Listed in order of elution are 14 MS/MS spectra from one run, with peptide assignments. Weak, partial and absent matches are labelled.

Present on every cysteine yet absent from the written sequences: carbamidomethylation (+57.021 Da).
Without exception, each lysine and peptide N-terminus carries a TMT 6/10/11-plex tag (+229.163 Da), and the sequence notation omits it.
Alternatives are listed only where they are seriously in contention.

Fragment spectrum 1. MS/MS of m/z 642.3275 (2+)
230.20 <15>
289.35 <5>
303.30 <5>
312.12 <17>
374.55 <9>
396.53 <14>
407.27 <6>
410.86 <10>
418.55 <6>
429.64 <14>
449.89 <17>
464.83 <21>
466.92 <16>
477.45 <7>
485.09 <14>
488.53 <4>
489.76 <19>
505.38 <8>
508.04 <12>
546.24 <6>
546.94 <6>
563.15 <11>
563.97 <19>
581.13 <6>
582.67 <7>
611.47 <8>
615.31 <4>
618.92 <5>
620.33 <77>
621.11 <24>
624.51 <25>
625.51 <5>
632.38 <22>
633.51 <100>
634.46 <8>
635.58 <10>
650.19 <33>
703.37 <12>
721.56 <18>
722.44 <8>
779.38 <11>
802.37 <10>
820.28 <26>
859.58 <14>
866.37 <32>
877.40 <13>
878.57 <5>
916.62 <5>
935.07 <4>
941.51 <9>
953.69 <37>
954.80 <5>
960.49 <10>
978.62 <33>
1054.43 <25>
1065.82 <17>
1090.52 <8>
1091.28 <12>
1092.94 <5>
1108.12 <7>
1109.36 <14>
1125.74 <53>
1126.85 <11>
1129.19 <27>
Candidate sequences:
1. TSSESVGTMR	0.99
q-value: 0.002
Fragment matches: 407.27 [y3], 563.15 [y5], 650.19 [y6], 779.38 [y7], 866.37 [y8], 953.69 [y9], 505.38 [b3], 820.28 [b6], 877.40 [b7], 978.62 [b8], 1109.36 [b9], 546.24 [y5-17], 632.38 [y6-18], 703.37 [b5-18], 802.37 [b6-18], 960.49 [b8-18], 303.30 [a1], 633.51 [prec-18^2], 878.57 [b7 M+1], 954.80 [y9 M+1]

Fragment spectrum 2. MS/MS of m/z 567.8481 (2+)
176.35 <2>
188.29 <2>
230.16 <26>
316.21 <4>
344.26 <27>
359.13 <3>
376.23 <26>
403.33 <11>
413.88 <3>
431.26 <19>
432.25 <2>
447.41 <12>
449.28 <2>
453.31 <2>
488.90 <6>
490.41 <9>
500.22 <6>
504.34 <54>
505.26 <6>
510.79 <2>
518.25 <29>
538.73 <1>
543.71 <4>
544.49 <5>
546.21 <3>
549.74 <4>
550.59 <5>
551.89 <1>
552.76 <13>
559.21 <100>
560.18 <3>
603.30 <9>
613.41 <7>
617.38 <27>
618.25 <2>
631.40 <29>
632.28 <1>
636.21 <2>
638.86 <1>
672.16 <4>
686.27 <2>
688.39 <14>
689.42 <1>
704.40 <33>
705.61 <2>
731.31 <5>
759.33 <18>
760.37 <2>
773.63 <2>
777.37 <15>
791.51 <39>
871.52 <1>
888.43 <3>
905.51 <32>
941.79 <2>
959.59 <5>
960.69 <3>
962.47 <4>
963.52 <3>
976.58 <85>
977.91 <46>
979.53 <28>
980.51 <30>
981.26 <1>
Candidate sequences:
1. NSSLGAK	0.99
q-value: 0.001
Fragment matches: 376.23 [y1], 447.41 [y2], 504.34 [y3], 617.38 [y4], 704.40 [y5], 791.51 [y6], 344.26 [b1], 431.26 [b2], 518.25 [b3], 631.40 [b4], 688.39 [b5], 759.33 [b6], 500.22 [b3-18], 613.41 [b4-18], 316.21 [a1], 403.33 [a2], 490.41 [a3], 559.21 [prec-18^2], 432.25 [b2 M+1], 505.26 [y3 M+1], 618.25 [y4 M+1], 632.28 [b4 M+1], 689.42 [b5 M+1], 760.37 [b6 M+1]

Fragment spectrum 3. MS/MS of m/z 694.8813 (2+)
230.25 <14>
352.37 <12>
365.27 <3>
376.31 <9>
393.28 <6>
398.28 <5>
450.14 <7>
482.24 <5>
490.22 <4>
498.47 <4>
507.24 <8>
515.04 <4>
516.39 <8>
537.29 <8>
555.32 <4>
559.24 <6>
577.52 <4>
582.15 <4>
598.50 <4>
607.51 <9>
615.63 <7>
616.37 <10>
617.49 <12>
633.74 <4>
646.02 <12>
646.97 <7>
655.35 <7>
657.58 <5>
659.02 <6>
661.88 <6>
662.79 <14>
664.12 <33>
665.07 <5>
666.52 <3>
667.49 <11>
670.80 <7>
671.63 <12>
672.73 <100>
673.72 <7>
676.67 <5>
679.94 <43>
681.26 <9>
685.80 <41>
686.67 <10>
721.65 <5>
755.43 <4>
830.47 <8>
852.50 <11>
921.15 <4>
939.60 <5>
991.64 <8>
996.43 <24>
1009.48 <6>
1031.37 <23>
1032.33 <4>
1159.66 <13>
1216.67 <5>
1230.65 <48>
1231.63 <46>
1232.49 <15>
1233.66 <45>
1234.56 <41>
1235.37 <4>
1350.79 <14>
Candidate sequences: no reliable match

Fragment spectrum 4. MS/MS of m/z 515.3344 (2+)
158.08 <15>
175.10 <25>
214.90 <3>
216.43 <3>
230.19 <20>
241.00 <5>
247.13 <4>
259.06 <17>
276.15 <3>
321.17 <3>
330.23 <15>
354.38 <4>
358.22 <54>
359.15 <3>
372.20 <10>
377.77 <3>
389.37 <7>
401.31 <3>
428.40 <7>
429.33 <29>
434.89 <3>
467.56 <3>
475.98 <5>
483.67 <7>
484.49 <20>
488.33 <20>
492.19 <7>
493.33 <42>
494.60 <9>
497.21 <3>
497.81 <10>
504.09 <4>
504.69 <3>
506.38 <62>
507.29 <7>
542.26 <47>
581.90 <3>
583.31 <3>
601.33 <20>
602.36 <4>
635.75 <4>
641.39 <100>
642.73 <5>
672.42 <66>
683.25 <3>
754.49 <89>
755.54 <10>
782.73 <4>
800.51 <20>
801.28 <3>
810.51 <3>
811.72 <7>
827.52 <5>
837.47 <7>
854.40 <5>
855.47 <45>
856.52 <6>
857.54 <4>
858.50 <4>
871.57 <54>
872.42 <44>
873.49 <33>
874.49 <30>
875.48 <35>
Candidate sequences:
1. QAIVLTR	0.99
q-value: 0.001
Fragment matches: 175.10 [y1], 276.15 [y2], 389.37 [y3], 488.33 [y4], 601.33 [y5], 672.42 [y6], 358.22 [b1], 429.33 [b2], 542.26 [b3], 641.39 [b4], 754.49 [b5], 855.47 [b6], 158.08 [y1-17], 259.06 [y2-17], 372.20 [y3-17], 583.31 [y5-18], 837.47 [b6-18], 330.23 [a1], 401.31 [a2], 827.52 [a6], 506.38 [prec-18^2], 359.15 [b1 M+1], 602.36 [y5 M+1], 755.54 [b5 M+1], 856.52 [b6 M+1]

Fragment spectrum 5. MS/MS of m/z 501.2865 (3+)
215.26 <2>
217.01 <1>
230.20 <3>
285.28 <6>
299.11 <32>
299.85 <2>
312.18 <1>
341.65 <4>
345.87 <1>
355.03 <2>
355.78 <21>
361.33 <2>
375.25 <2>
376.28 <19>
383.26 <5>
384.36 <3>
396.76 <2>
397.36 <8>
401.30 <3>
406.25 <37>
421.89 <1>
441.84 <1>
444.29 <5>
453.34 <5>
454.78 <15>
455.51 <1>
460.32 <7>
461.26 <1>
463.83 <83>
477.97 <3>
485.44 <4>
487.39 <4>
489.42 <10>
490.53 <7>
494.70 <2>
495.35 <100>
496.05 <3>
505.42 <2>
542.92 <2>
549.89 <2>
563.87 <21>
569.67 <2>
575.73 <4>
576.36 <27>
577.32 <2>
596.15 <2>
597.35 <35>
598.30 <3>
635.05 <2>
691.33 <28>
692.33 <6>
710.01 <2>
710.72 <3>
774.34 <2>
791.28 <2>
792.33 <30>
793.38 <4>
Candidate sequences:
1. MVHLTDAEK	0.99
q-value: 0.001
Fragment matches: 376.28 [y1], 505.42 [y2], 576.36 [y3], 691.33 [y4], 792.33 [y5], 453.34 [y6^2], 361.33 [b1], 460.32 [b2], 597.35 [b3], 299.11 [b3^2], 355.78 [b4^2], 406.25 [b5^2], 463.83 [b6^2], 563.87 [b8^2], 487.39 [y2-18], 454.78 [b6-18^2], 495.35 [prec-18^3], 461.26 [b2 M+1], 577.32 [y3 M+1], 598.30 [b3 M+1], 692.33 [y4 M+1], 793.38 [y5 M+1]

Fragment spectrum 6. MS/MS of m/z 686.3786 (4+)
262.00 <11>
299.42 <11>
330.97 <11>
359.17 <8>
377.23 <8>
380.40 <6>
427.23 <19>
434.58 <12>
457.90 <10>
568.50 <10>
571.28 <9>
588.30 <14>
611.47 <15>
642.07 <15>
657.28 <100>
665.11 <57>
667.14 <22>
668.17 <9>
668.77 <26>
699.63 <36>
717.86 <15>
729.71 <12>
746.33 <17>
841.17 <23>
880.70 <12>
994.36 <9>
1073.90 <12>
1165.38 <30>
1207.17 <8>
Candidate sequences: not identified

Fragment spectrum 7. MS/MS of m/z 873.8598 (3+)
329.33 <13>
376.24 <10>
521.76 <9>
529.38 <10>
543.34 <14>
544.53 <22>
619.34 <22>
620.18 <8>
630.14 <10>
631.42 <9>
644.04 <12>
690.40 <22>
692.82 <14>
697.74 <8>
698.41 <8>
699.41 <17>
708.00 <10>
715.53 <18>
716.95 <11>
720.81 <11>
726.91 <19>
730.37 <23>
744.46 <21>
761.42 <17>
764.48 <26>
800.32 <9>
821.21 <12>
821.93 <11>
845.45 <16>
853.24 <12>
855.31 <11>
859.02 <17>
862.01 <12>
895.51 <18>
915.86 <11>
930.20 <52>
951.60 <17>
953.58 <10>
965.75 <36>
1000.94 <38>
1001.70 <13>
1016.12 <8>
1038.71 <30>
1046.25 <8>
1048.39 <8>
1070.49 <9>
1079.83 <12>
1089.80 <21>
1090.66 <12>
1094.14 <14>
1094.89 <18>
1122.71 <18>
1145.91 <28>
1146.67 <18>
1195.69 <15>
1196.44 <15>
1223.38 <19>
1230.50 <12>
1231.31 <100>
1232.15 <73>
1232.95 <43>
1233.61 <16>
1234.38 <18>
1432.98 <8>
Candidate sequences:
1. VLSGEDKSNIKAAWGK	0.99
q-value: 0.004
Fragment matches: 376.24 [y1], 619.34 [y3], 690.40 [y4], 761.42 [y5], 1432.98 [y9], 716.95 [y9^2], 895.51 [y10^2], 1046.25 [y13^2], 1089.80 [y14^2], 726.91 [y14^3], 329.33 [b1], 529.38 [b3], 715.53 [b5], 930.20 [b11^2], 965.75 [b12^2], 1000.94 [b13^2], 1094.14 [b14^2], 1122.71 [b15^2], 744.46 [y5-17], 698.41 [b5-17], 620.18 [y3 M+1]

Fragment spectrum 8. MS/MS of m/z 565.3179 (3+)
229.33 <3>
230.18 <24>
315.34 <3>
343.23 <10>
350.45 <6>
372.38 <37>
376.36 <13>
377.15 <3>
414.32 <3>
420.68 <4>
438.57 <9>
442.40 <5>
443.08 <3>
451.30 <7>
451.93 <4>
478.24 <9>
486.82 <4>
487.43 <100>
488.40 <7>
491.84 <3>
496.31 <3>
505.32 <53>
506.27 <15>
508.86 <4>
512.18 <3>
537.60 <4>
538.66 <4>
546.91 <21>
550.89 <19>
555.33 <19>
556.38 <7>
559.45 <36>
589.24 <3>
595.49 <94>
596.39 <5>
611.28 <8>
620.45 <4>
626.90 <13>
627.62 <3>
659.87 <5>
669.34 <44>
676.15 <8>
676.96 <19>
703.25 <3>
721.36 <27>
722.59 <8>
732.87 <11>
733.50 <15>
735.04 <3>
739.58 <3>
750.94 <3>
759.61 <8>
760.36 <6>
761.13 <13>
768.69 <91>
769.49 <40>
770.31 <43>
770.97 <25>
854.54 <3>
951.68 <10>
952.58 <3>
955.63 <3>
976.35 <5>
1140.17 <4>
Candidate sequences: unknown

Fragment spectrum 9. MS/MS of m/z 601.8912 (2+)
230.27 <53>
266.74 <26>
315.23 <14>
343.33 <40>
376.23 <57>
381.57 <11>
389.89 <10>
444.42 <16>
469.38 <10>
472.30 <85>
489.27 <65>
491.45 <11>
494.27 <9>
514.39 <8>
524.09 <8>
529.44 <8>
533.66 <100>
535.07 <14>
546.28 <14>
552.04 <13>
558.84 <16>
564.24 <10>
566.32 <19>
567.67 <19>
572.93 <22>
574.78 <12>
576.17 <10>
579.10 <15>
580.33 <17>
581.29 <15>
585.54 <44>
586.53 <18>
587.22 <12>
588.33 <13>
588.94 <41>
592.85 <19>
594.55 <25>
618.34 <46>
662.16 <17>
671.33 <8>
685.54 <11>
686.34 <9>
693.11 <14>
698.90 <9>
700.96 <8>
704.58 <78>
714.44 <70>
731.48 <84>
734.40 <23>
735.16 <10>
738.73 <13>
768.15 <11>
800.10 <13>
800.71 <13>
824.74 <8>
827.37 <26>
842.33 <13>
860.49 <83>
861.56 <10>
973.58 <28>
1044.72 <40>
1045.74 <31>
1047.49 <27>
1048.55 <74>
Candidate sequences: no reliable match

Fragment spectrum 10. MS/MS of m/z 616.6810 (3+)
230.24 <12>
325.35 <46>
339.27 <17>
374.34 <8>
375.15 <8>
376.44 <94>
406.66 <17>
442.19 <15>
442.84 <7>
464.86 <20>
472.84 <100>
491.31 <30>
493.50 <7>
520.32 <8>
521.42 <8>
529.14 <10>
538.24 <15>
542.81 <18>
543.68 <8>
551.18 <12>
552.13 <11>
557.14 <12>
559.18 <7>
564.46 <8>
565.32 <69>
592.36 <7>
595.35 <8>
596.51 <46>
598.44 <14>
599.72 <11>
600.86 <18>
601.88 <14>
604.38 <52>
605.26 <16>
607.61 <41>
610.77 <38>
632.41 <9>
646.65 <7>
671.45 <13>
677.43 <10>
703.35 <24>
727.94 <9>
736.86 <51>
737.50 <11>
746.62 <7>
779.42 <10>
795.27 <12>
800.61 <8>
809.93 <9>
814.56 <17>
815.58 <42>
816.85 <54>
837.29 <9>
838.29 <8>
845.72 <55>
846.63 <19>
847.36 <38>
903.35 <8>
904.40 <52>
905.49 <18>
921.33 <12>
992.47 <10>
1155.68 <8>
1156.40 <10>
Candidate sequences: none found

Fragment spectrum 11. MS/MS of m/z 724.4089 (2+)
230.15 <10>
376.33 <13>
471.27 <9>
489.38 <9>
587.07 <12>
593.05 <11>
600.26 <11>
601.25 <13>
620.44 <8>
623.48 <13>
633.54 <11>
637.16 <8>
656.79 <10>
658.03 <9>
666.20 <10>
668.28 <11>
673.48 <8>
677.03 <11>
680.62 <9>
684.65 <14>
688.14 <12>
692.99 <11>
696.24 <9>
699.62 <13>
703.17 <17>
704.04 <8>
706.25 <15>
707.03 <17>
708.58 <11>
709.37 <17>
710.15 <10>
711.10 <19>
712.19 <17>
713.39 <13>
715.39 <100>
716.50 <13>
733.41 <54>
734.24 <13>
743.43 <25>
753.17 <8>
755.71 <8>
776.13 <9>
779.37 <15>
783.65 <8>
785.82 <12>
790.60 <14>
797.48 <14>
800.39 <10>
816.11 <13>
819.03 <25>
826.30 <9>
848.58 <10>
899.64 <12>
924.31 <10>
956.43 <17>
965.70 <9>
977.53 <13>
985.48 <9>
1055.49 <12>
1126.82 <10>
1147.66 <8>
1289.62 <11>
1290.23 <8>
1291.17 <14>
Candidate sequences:
1. AGLEDLQVAFR	0.99
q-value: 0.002
Fragment matches: 620.44 [y5], 733.41 [y6], 848.58 [y7], 977.53 [y8], 489.38 [y8^2], 1147.66 [y10], 471.27 [b3], 600.26 [b4], 956.43 [b7], 1055.49 [b8], 1126.82 [b9], 734.24 [y6 M+1]

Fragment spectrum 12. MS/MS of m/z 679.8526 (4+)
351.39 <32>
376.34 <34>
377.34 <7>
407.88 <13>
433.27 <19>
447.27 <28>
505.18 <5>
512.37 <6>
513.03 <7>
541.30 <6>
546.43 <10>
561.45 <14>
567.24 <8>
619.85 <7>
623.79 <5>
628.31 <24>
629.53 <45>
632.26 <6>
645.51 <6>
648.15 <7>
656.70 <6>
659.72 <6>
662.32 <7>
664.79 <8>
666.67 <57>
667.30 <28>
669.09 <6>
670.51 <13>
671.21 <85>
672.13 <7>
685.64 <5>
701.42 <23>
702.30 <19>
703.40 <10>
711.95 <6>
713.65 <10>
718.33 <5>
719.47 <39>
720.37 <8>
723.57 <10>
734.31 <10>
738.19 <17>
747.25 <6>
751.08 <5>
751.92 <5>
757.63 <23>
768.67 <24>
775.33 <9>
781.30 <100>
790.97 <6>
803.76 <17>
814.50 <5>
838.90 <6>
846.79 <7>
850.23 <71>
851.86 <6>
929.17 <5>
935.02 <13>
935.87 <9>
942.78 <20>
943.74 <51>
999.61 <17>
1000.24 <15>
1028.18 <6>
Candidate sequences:
1. HQHDFDENGIIYWIGTNAK	0.99
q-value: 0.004
Fragment matches: 376.34 [y1], 447.27 [y2], 561.45 [y3], 662.32 [y4], 719.47 [y5], 648.15 [y9^2], 632.26 [b3], 711.95 [b10^2], 768.67 [b11^2], 850.23 [b12^2], 999.61 [b14^2], 666.67 [b14^3], 1028.18 [b15^2], 757.63 [b17^3], 781.30 [b18^3], 645.51 [y4-17], 701.42 [y5-18], 814.50 [y6-18], 377.34 [y1 M+1], 720.37 [y5 M+1]

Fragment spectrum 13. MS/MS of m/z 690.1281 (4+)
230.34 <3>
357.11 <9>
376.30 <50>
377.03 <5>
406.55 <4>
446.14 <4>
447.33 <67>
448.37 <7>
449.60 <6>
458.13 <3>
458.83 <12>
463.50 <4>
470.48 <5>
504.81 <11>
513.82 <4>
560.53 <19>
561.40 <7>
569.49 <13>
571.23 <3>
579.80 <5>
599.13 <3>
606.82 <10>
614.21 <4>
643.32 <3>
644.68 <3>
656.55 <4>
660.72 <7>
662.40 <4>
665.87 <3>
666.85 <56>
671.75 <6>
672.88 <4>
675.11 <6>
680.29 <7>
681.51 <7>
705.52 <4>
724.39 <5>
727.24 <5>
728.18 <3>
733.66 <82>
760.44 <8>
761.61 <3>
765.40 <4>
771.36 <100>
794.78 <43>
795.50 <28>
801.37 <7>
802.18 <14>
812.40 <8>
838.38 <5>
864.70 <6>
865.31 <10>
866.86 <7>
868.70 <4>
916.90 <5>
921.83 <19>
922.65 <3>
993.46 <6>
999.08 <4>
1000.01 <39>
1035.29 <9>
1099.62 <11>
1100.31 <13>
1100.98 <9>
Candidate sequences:
1. TPVVEGLTEGEEEELRAELAK	0.99
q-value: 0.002
Fragment matches: 376.30 [y1], 447.33 [y2], 560.53 [y3], 760.44 [y5], 458.83 [y6^2], 802.18 [y12^2], 812.40 [b6], 606.82 [b10^2], 865.31 [b14^2], 921.83 [b15^2], 1000.01 [b16^2], 1035.29 [b17^2], 1099.62 [b18^2], 448.37 [y2 M+1], 561.40 [y3 M+1], 761.61 [y5 M+1]

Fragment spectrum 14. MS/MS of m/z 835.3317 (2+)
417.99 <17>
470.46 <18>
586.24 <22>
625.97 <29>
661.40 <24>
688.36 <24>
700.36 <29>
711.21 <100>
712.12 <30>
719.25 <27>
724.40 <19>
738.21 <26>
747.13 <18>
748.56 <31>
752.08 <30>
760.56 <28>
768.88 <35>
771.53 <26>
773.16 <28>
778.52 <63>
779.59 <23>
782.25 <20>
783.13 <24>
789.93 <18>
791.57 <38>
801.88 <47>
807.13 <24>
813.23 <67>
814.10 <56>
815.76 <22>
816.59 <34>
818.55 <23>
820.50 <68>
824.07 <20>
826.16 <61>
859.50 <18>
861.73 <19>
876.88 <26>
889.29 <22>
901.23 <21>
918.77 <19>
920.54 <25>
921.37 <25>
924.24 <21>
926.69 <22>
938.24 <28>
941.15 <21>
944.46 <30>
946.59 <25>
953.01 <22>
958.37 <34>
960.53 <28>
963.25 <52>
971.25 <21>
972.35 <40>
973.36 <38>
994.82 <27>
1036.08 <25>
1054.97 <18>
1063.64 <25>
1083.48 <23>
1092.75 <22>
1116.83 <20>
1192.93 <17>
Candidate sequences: no peptide assigned

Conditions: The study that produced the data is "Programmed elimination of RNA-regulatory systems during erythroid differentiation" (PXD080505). Species in the dataset: Homo sapiens and Mus musculus. Sorted reticulocytes lysed in urea, reduced/alkylated, chloroform-methanol precipitated, Trypsin/LysC digested, TMT labeled, pooled, basic pH reversed-phase fractionated (12 fractions), nanoLC on Accucore C18, Orbitrap Lumos/Ascend with FAIMS in SPS-MS3 mode. Conditions of this sample: material: sorted blood reticulocytes; method: TMT multiplexed, SPS-MS3 with FAIMS; fraction: BPRP fraction 07. Proteolytic enzyme: trypsin. Fragmentation | CID. Expect fragment mass errors of up to 0.5 m/z.